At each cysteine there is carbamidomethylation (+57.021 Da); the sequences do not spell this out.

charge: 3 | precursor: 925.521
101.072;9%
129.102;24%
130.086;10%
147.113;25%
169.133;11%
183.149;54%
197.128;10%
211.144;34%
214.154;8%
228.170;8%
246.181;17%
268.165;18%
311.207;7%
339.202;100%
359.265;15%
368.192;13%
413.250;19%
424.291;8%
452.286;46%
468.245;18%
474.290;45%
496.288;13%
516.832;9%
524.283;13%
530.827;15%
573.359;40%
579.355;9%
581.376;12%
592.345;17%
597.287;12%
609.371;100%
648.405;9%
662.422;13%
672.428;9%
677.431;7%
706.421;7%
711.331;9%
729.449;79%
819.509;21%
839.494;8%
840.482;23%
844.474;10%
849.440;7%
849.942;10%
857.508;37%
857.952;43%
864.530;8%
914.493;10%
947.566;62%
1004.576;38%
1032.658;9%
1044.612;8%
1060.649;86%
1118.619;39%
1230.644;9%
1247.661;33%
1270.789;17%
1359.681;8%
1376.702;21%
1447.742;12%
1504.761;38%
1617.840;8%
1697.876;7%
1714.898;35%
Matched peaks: 147.113 y1 +K, 246.181 y2 +V, 359.265 y3 +L, 474.290 y4 +D, 573.359 y5 +V, 672.428 y6 +V, 729.449 y7 +G, 857.508 y8 +Q, 1004.576 y9 +F, 1118.619 y10 +N, 1247.661 y11 +E, 1376.702 y12 +E, 1447.742 y13 +A, 1504.761 y14 +G, 1617.840 y15 +I, 1714.898 y16 +P, 857.952 y16^2+, 914.493 y17^2+ +L, 413.250 b4, 609.371 b6 +PV, 706.421 b7 +P, 819.509 b8 +I, 947.566 b9 +Q, 1060.649 b10 +L, 530.827 b10^2+, 579.355 b11^2+ +P, 1270.789 b12 +I, 129.102 y1-H2O, 130.086 y1-NH3, 228.170 y2-H2O, 839.494 y8-H2O, 840.482 y8-NH3, 1230.644 y11-NH3, 1359.681 y12-NH3, 1697.876 y16-NH3, 849.440 y16-NH3^2+, 592.345 b6-NH3, 581.376 a6, 1032.658 a10, 169.133 internal PV-CO, 183.149 internal PI-CO, 197.128 internal PV, 211.144 internal PI, 268.165 internal PIG, 339.202 internal PIQ, 368.192 internal GNPV, 452.286 internal PIQL, 468.245 internal PIGAE, 597.287 internal PIGAEE, 648.405 internal PVPIQL, 662.422 internal PIQLPI, 101.072 immonium Q, 849.942 y16-NH3^2+ isotope
First choice: LKGNPVPIQLPIGAEENFQGVVDLVK - 0.99
Modifications: none | Share of listed intensity explained: 93% | Bond coverage: 21 of 25 | Measured neutral mass: 2773.541 Da | Order not shown by the fragments: L1-N4, P5-V6

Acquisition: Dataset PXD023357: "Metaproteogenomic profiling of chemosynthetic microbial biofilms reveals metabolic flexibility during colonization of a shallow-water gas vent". Sample details: organism: microbial mat metagenome (Epsilon- and Gammaproteobacteria); material: filamentous microbial biofilm; setting: shallow-water marine gas vent, about 3 m depth; extract: total protein, Laemmli buffer and urea, in-gel trypsin digest; method: label-free nanoLC-MS/MS, C18, Q Exactive HF, data-dependent acquisition. The digesting enzyme was trypsin.